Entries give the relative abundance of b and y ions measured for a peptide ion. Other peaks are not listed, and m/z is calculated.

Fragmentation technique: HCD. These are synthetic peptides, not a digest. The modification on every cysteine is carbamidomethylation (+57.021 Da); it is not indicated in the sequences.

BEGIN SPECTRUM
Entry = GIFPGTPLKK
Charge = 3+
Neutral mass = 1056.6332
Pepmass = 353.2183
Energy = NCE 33
No.        M/Z        Abund      Annotation
-------------------------------------------
1          147.1128   59.7       y1
2          171.1128   30.3       b2
3          243.1759   8.6        y4²⁺
4          275.2078   58.8       y2
5          293.6998   1.7        y5²⁺
6          318.1812   2.4        b3
7          370.7369   100.0      y7²⁺
8          388.2918   12.4       y3
9          444.2711   3.4        y8²⁺
10         472.2554   1.4        b5
11         485.3446   98.1       y4
12         586.3923   16.9       y5
13         643.4138   74.5       y6
14         740.4665   34.8       y7
END SPECTRUM

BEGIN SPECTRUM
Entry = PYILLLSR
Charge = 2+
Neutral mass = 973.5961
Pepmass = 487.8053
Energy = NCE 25
No.        M/Z        Abund      Annotation
-------------------------------------------
1          175.1190   1.9        y1
2          261.1234   47.1       b2
3          262.1510   4.5        y2
4          374.2074   21.7       b3
5          375.2350   9.3        y3
6          487.2915   10.7       b4
7          488.3191   100.0      y4
8          600.3755   5.1        b5
9          601.4032   41.0       y5
10         713.4596   2.0        b6
11         714.4872   59.6       y6
12         877.5505   21.7       y7
END SPECTRUM

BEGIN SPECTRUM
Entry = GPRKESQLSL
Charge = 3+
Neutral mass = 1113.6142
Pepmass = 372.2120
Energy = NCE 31
No.        M/Z        Abund      Annotation
-------------------------------------------
1          132.1019   100.0      y1
2          219.1339   23.5       y2
3          284.6637   12.2       b5²⁺
4          311.1826   23.8       b3
5          328.1797   26.0       b6²⁺
6          392.2090   22.6       b7²⁺
7          568.3202   24.3       b5
8          655.3522   28.0       b6
9          783.4108   18.3       b7
END SPECTRUM

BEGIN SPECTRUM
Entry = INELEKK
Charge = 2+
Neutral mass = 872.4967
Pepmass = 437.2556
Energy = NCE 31
No.        M/Z        Abund      Annotation
-------------------------------------------
1          147.1128   20.9       y1
2          228.1343   17.7       b2
3          275.2078   33.5       y2
4          357.1768   25.2       b3
5          380.7136   18.1       y6²⁺
6          404.2504   8.6        y3
7          517.3344   21.9       y4
8          646.3770   44.1       y5
9          760.4199   100.0      y6
END SPECTRUM

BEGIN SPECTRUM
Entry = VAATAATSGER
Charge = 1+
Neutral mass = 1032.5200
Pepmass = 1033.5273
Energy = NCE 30
No.        M/Z        Abund      Annotation
-------------------------------------------
1          171.1128   4.4        b2
2          175.1190   100.0      y1
3          242.1499   7.9        b3
4          304.1616   5.1        y2
5          343.1976   12.1       b4
6          361.1830   12.2       y3
7          414.2347   22.2       b5
8          448.2150   14.8       y4
9          485.2718   21.3       b6
10         549.2627   9.9        y5
11         586.3195   6.7        b7
12         620.2998   6.2        y6
13         673.3515   5.4        b8
14         691.3369   11.0       y7
15         792.3846   6.2        y8
16         859.4156   8.8        b10
17         863.4218   6.9        y9
END SPECTRUM

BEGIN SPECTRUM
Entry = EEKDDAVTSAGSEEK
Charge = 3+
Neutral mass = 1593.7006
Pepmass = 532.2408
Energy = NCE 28
No.        M/Z        Abund      Annotation
-------------------------------------------
1          147.1128   6.4        y1
2          259.0925   4.3        b2
3          276.1554   10.7       y2
4          310.6479   3.6        y6²⁺
5          344.6429   3.6        b6²⁺
6          354.1639   13.7       y7²⁺
7          387.1874   6.7        b3
8          394.1771   5.7        b7²⁺
9          404.6878   32.7       y8²⁺
10         405.1980   14.6       y3
11         444.7009   8.1        b8²⁺
12         454.2220   3.8        y9²⁺
13         488.2169   3.8        b9²⁺
14         492.2300   10.6       y4
15         502.2144   4.9        b4
16         549.2515   100.0      y5
17         617.2413   3.6        b5
18         620.2886   75.0       y6
19         668.8150   3.3        y13²⁺
20         688.2784   54.6       b6
21         707.3206   87.0       y7
22         787.3469   29.3       b7
23         808.3683   88.5       y8
24         888.3945   4.6        b8
25         907.4367   2.8        y9
END SPECTRUM

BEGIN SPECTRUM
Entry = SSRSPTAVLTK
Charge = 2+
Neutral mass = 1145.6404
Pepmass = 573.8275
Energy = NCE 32
No.        M/Z        Abund      Annotation
-------------------------------------------
1          147.1128   53.7       y1
2          175.0713   1.7        b2
3          248.1605   84.6       y2
4          331.1725   7.1        b3
5          344.1747   15.5       b7²⁺
6          361.2445   30.6       y3
7          393.7089   22.6       b8²⁺
8          418.2045   4.5        b4
9          450.2509   7.3        b9²⁺
10         460.3130   5.6        y4
11         500.7747   11.8       b10²⁺
12         530.3115   0.8        y10²⁺
13         531.3501   2.3        y5
14         616.3049   6.1        b6
15         632.3978   0.6        y6
16         687.3420   50.8       b7
17         729.4505   5.2        y7
18         786.4105   100.0      b8
19         816.4825   5.5        y8
20         899.4945   70.4       b9
21         1000.5422  21.9       b10
END SPECTRUM

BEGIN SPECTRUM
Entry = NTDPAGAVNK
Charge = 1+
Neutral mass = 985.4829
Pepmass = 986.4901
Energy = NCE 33
No.        M/Z        Abund      Annotation
-------------------------------------------
1          147.1128   3.3        y1
2          216.0979   10.2       b2
3          261.1557   22.0       y2
4          331.1248   5.2        b3
5          360.2242   17.1       y3
6          428.1776   3.8        b4
7          431.2613   15.6       y4
8          488.2827   24.3       y5
9          556.2361   5.7        b6
10         559.3198   7.8        y6
11         627.2733   33.5       b7
12         656.3726   100.0      y7
13         726.3417   21.1       b8
14         771.3995   7.4        y8
END SPECTRUM

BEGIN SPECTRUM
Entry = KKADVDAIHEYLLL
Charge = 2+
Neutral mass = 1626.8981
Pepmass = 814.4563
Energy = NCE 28
No.        M/Z        Abund      Annotation
-------------------------------------------
1          132.1019   0.5        y1
2          245.1860   9.1        y2
3          257.1972   6.9        b2
4          328.2343   2.0        b3
5          358.2700   1.1        y3
6          443.2613   4.7        b4
7          489.7720   8.0        b9²⁺
8          521.3334   1.0        y4
9          542.3297   3.9        b5
10         554.2933   33.6       b10²⁺
11         635.8250   61.9       b11²⁺
12         657.3566   5.8        b6
13         692.3670   100.0      b12²⁺
14         728.3937   3.4        b7
15         748.9090   76.8       b13²⁺
16         750.4089   3.2        y13²⁺
17         787.4349   6.8        y6
18         841.4778   10.7       b8
19         900.5189   0.8        y7
20         971.5560   1.6        y8
21         978.5367   5.6        b9
22         1086.5830  1.3        y9
23         1107.5793  4.5        b10
24         1185.6514  1.5        y10
25         1270.6426  2.5        b11
26         1300.6783  1.1        y11
27         1371.7155  2.3        y12
28         1383.7267  1.4        b12
END SPECTRUM

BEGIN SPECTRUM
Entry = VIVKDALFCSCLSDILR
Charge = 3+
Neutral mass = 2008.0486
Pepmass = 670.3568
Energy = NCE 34
No.        M/Z        Abund      Annotation
-------------------------------------------
1          175.1190   22.2       y1
2          213.1598   28.9       b2
3          288.2030   13.9       y2
4          312.2282   2.8        b3
5          401.2871   35.2       y3
6          438.7340   2.8        y7²⁺
7          443.7735   2.8        b8²⁺
8          516.3140   21.9       y4
9          555.3501   3.1        b5
10         603.3461   100.0      y5
11         626.3872   14.0       b6
12         716.4301   67.9       y6
13         739.4713   44.0       b7
14         849.4211   5.0        y14²⁺
15         876.4608   49.4       y7
16         886.5397   26.5       b8
17         898.9553   5.8        y15²⁺
18         963.4928   89.6       y8
19         1046.5703  2.6        b9
20         1123.5234  34.5       y9
21         1270.5918  11.9       y10
22         1383.6759  1.6        y11
23         1454.7130  1.9        y12
24         1569.7400  2.5        y13
END SPECTRUM

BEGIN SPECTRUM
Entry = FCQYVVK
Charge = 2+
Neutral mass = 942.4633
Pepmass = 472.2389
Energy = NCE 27
No.        M/Z        Abund      Annotation
-------------------------------------------
1          147.1128   68.1       y1
2          246.1812   34.0       y2
3          308.1064   40.0       b2
4          345.2496   12.0       y3
5          398.7047   25.5       y6²⁺
6          436.1649   9.5        b3
7          508.3130   20.9       y4
8          599.2283   12.0       b4
9          636.3715   91.9       y5
10         698.2966   10.9       b5
11         796.4022   100.0      y6
END SPECTRUM

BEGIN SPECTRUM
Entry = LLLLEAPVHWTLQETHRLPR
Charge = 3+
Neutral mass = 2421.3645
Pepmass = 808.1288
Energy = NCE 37
No.        M/Z        Abund      Annotation
-------------------------------------------
1          175.1190   13.2       y1
2          227.1754   100.0      b2
3          272.1717   14.1       y2
4          340.2595   30.9       b3
5          385.2558   8.5        y3
6          625.8518   8.1        y10²⁺
7          718.8915   15.5       y11²⁺
8          787.4210   25.0       y12²⁺
9          836.9551   8.9        y13²⁺
10         885.4815   84.9       y14²⁺
11         921.0001   53.3       y15²⁺
12         985.5214   81.7       y16²⁺
13         1042.0635  54.9       y17²⁺
14         1098.6055  33.0       y18²⁺
15         1250.6964  7.8        y10
END SPECTRUM

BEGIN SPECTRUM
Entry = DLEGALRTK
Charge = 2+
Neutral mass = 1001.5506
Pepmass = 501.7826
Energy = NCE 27
No.        M/Z        Abund      Annotation
-------------------------------------------
1          147.1128   12.6       y1
2          229.1183   43.4       b2
3          248.1605   4.4        y2
4          323.2057   3.4        y6²⁺
5          358.1609   15.6       b3
6          378.2060   1.5        b7²⁺
7          387.7271   46.5       y7²⁺
8          404.2616   10.9       y3
9          415.1823   2.5        b4
10         444.2691   39.1       y8²⁺
11         486.2195   4.1        b5
12         517.3456   20.8       y4
13         588.3828   13.9       y5
14         645.4042   100.0      y6
15         755.4046   7.2        b7
16         774.4468   94.3       y7
17         856.4523   6.7        b8
18         887.5309   1.7        y8
END SPECTRUM